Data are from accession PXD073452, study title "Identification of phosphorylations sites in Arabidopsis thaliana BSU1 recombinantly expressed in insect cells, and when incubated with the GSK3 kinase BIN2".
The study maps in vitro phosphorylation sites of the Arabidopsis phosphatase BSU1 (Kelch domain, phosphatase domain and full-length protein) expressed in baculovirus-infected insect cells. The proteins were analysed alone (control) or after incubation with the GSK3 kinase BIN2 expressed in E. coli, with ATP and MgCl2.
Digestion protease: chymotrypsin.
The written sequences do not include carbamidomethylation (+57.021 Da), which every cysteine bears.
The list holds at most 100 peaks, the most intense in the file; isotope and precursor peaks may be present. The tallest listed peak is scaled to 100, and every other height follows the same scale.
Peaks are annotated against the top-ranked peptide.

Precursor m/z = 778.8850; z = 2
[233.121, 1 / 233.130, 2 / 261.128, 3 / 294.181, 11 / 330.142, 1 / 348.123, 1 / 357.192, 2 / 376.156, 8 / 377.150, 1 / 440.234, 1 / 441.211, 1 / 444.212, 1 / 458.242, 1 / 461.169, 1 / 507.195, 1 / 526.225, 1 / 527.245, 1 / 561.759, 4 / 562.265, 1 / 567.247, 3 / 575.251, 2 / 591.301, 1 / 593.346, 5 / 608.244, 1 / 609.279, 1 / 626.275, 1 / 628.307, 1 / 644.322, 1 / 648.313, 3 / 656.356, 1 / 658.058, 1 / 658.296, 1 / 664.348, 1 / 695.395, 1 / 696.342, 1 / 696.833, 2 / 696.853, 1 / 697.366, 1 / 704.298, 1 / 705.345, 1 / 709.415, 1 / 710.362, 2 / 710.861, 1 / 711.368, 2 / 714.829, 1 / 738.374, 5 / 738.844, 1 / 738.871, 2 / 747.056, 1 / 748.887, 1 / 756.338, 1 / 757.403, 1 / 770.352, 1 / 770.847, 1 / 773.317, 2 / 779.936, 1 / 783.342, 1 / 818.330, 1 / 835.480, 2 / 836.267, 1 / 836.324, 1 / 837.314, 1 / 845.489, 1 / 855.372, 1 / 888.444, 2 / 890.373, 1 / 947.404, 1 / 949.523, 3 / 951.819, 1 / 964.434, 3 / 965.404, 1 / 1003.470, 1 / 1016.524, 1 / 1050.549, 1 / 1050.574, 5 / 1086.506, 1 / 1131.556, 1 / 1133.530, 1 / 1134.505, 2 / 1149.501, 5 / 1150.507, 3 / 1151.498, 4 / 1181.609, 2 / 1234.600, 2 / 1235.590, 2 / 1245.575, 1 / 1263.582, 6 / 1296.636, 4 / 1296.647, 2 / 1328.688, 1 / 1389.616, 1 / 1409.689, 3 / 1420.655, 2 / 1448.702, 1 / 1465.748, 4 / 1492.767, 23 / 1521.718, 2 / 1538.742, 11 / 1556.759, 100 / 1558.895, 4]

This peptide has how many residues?
Its length is 12 residues.

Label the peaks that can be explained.
- y2, 294.181
- y4, 593.346
- y6, 835.480
- y7, 949.523
- y8, 1050.574
- y9, 1181.609
- y9^2, 591.301
- y10, 1296.636
- b2, 261.128
- b3, 376.156
- b4, 507.195
- b5, 608.244
- b7, 836.324
- b8, 964.434
- b10, 1263.582
- b11^2, 696.342
- y11-NH3^2, 696.853
- b7-H2O, 818.330
- b8-NH3, 947.404
- b9-CH4SO, 1086.506
- b9-NH3^2, 567.247
- b10-H2O, 1245.575
- a2, 233.130
- a10, 1235.590
- precursor, 1556.759
- int. TNN, 330.142
- int. DMT, 348.123

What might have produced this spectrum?
M[+15.9949]LDMTNNKWIKF (near certain)

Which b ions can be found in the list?
b2, b3, b4, b5, b7, b8, b10 and b11.

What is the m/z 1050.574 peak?
The peak at m/z 1050.574 comes from y8, that is, the last 8 residues (TNNKWIKF), charge 1+.